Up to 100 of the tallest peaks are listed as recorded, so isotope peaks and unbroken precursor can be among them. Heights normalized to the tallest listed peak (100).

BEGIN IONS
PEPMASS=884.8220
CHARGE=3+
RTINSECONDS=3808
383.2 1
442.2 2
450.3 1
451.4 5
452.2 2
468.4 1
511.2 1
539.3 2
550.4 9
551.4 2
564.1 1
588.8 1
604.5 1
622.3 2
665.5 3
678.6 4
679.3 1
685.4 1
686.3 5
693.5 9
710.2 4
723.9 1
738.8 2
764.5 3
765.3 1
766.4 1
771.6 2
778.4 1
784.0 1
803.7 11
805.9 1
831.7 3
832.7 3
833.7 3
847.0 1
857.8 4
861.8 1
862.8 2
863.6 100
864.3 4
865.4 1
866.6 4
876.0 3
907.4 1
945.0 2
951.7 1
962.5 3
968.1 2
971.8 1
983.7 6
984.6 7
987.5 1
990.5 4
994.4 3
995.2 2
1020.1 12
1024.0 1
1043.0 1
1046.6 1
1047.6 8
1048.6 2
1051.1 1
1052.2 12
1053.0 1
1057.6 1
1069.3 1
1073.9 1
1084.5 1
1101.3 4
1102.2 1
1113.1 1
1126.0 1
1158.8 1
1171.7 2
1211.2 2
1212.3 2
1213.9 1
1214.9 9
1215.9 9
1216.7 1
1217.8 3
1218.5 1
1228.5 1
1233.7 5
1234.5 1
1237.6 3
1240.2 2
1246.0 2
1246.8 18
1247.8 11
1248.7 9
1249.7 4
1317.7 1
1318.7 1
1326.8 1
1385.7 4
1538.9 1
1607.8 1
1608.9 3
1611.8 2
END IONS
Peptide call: [TMTpro]-FSM[Oxidation]PGFK[TMTpro]GEGPEVDVK[TMTpro]
Conf.: 0.99
Mods: a TMTpro tag on the N-terminus, oxidation on M3, a TMTpro tag on K7 and a TMTpro tag on K16
Elemental formula: C102[13C]21H193N21[15N]6O34S
Calculated mass: 2651.4451 Da
Share of listed intensity explained: 19%
Cleavages seen: 10 of 15
Protein's organism: Homo sapiens
Observed mass: 2651.444 Da
Residues the ladder does not order: P4-K7, G8-E9, P11-E12
Explained peaks: 451.4 -> y_1, 539.3 -> b_2, 550.4 -> y_2, 551.4 -> y_2 M+1, 665.5 -> y_3, 686.3 -> b_3, 764.5 -> y_4, 765.3 -> y_4 M+1, 803.7 -> b_9++, 945.0 -> b_12++, 990.5 -> y_6, 1047.6 -> y_7, 1052.2 -> b_14++, 1101.3 -> y_15++, 1233.7 -> y_9, 1234.5 -> y_9 M+1

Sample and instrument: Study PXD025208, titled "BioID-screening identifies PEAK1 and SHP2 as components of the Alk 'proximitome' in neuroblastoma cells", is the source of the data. Biological source: Homo sapiens. Sample conditions: strain: neuroblastoma cell line expressing inducible ALK-BirA*; material: cells; extract: streptavidin pull-down of biotinylated proteins. Digestion protease: trypsin. Tandem mass spectra were obtained on Orbitrap Fusion Lumos by means of CID fragmentation. MS2 resolution: low (0.5 m/z tolerance).